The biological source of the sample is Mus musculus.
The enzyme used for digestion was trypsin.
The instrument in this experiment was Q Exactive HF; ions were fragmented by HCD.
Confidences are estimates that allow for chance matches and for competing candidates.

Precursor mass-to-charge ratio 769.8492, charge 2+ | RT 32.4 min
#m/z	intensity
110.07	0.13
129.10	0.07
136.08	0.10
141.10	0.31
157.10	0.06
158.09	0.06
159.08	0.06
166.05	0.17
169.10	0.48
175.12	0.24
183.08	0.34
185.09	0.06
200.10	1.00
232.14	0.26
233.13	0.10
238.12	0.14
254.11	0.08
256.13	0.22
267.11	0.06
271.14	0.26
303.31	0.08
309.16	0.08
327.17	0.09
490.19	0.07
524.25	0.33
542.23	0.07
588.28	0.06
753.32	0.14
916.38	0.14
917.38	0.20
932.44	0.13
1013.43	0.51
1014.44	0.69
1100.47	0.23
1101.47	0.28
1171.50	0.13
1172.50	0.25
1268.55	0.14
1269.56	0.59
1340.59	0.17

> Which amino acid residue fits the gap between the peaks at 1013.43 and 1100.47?
The difference is 87.04, which corresponds to serine (S), residue mass 87.03.

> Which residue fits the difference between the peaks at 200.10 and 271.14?
Observed 71.04, residue mass 71.04, matched to alanine (A).

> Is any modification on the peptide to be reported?
No.

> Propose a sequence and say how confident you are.
AQAPASPYNDYEGR
Assignment confidence: very strong
Other candidates: n/a

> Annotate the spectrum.
175.12 -> y1 +R | 232.14 -> y2 +G | 524.25 -> y4 +YE | 753.32 -> y6 +ND | 916.38 -> y7 +Y | 1013.43 -> y8 +P | 1100.47 -> y9 +S | 1171.50 -> y10 +A | 1268.55 -> y11 +P | 200.10 -> b2 +AQ | 271.14 -> b3 +A | 158.09 -> y1-NH3 | 183.08 -> b2-NH3 | 254.11 -> b3-NH3 | 141.10 -> int. AP-CO | 157.10 -> int. SP-CO | 159.08 -> int. AS | 169.10 -> int. AP | 185.09 -> int. SP | 238.12 -> int. PAS-H2O | 256.13 -> int. PAS | 327.17 -> int. APAS | 490.19 -> int. PYND | 136.08 -> imm Y | 1101.47 -> y9 isotope